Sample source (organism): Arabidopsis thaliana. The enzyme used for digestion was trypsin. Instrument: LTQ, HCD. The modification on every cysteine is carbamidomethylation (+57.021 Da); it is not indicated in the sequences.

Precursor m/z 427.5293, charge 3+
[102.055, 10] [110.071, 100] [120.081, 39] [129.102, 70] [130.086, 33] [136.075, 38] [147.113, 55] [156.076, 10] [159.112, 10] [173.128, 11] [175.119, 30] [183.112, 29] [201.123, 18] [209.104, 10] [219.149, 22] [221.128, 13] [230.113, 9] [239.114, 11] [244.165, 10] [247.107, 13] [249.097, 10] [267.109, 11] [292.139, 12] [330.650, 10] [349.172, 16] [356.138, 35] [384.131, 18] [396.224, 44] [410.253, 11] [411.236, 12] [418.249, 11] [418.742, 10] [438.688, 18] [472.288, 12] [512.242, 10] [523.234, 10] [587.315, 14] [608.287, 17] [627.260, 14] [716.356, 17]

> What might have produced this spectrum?
QYISEHSSSDK (very strong)

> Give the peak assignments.
110.071: imm H, 129.102: y1-H2O, 147.113: y1, 136.075: imm Y, 130.086: y1-NH3, 438.688: y8 2+, 349.172: y3, 330.650: y6 2+, 523.234: y5, 102.055: imm E